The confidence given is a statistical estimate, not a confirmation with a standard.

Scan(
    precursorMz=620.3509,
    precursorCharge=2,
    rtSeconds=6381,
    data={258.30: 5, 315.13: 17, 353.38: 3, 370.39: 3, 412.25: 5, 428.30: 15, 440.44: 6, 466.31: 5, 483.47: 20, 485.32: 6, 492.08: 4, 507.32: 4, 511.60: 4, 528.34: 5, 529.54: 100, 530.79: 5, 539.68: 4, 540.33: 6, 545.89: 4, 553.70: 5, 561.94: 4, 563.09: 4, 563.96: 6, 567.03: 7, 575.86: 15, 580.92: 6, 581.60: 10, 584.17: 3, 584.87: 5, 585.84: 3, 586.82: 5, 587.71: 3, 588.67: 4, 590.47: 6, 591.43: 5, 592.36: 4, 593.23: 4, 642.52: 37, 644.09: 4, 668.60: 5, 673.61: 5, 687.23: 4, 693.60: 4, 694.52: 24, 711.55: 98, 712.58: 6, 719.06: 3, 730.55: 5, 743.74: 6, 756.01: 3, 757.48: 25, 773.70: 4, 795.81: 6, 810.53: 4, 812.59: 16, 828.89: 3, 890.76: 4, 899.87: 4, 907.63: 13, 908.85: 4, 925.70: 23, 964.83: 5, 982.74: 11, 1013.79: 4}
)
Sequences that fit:
#1 LINAADLTLGPAA (0.99)
Modified residues: none; Theoretical neutral mass: 1238.6871 Da; Mass error: +0.2 ppm; Protein: Zona pellucida sperm-binding protein 3 (ZP3, P79762); Organism: Gallus gallus; Neutral mass: 1238.687 Da; Specificity: one end was not made by the enzyme
Peak annotations:
y3 258.30
y4 315.13
b4 412.25
y5 428.30
b5-NH3 466.31
b5 483.47
y6 529.54
b6-NH3 581.60
y7 642.52
b7-H2O 693.60
b7-NH3 694.52
b7 711.55
b7+i 712.58
y8 757.48
y9-H2O 810.53
b8 812.59
b9-H2O 907.63
b9 925.70
b10 982.74
y11 1013.79

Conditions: This sample is of Gallus gallus origin. Sample conditions: strain: Lohmann Tradition laying hens; material: egg vitelline membrane; time: 0 days (freshly laid); treatment: none (freshly laid). The enzyme used for digestion was trypsin. The instrument was LTQ Orbitrap Velos. The fragment scans are low resolution (about ±0.5 m/z).